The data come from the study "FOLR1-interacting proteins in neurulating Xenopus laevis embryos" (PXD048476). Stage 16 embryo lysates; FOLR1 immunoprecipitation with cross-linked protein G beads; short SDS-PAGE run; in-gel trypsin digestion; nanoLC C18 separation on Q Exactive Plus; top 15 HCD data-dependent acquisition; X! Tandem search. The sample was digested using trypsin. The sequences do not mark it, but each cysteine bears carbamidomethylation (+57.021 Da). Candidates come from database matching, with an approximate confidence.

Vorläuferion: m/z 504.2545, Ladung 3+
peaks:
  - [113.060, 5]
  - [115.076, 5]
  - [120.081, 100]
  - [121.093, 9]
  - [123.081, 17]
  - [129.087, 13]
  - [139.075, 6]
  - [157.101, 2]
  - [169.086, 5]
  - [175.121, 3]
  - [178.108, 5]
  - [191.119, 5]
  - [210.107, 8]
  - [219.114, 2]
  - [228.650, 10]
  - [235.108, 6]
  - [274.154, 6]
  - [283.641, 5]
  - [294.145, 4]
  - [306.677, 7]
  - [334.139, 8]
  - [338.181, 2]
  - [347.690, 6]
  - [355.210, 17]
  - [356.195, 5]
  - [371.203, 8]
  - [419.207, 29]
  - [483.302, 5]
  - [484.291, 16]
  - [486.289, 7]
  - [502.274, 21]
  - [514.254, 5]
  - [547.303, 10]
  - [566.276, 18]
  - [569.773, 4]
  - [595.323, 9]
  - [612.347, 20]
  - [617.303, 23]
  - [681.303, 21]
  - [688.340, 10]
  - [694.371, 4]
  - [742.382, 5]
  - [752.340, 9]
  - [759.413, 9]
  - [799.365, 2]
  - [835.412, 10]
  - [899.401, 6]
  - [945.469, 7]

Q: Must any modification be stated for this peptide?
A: Yes, modified as follows: oxidation on M11.

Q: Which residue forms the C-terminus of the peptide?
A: Residue: arginine (R).

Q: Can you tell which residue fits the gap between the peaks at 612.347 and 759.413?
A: The spacing comes out at 147.066. That corresponds to phenylalanine (F), residue mass 147.068.

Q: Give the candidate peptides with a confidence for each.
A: KQNIQFADFPM(+15.99)R, 99%

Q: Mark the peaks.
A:
- 120.08: b2-H2O++
- 419.21: y3
- 617.30: y5-CH4SO
- 681.30: y5
- 502.27: y4-CH4SO
- 612.35: b5
- 566.28: y4
- 355.21: y3-CH4SO
- 484.29: b4
- 688.34: y6-CH4SO
- 835.41: y7-CH4SO
- 752.34: y6
- 759.41: b6
- 595.32: b5-NH3
- 371.20: b3
- 210.11: y3++
- 334.14: internal FAD
- 306.68: b5++
- 899.40: y7
- 356.20: internal QNI
- 283.64: y4++
- 742.38: b6-NH3
- 178.11: y3-CH4SO++
- 191.12: internal FA-CO
- 175.12: y1
- 219.11: internal FA

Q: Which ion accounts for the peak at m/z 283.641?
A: It is y4++ at m/z 283.641: the last 4 residues (FPMR), charge 2+.